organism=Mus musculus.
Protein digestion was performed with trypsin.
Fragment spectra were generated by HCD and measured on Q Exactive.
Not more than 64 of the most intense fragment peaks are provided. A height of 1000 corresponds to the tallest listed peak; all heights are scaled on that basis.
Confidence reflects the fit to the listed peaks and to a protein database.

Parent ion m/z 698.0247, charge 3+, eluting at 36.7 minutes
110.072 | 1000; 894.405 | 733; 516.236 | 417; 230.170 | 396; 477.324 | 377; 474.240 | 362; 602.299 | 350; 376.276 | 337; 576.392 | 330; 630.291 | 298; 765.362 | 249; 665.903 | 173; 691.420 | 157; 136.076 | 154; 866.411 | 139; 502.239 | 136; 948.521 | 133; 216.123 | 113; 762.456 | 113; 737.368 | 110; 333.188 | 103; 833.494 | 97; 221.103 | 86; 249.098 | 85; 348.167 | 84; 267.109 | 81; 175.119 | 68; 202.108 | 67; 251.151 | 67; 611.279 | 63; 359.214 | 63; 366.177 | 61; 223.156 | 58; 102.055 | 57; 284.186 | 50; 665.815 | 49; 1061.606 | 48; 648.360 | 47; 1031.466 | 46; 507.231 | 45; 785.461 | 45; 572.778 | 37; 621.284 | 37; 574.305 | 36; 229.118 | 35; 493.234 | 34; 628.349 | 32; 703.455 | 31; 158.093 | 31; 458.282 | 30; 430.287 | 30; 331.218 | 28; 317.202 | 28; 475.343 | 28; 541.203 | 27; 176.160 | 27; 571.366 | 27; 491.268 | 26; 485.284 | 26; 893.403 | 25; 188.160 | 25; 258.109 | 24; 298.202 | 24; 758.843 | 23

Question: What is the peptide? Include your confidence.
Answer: (tmt)-EDQYEHLDAADVTK(tmt)
How sure: 99%

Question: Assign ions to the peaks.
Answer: 102.055: immonium E, 110.072: immonium H, 136.076: immonium Y, 223.156: internal HL-CO, 229.118: internal LD, 230.170: intact tag, 249.098: internal EH-H2O, 251.151: internal HL, 258.109: internal DAA, 267.109: internal EH, 331.218: a1, 359.214: b1, 366.177: internal HLD, 376.276: y1, 474.240: b2, 477.324: y2, 507.231: b6-H2O++, 516.236: b6++, 572.778: b7++, 574.305: a3, 576.392: y3, 602.299: b3, 621.284: b8-H2O++, 630.291: b8++, 665.815: b9++, 691.420: y4, 737.368: y11-NH3++, 758.843: b11++, 762.456: y5, 765.362: b4, 833.494: y6, 866.411: a5, 894.405: b5, 948.521: y7, 1031.466: b6, 1061.606: y8

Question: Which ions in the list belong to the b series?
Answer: b1, b2, b3, b4, b5, b6, b7, b8, b9 and b11.

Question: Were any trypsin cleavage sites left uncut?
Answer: None.

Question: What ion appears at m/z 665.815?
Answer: m/z 665.815, ion b9++, the first 9 residues (EDQYEHLDA), charge 2+.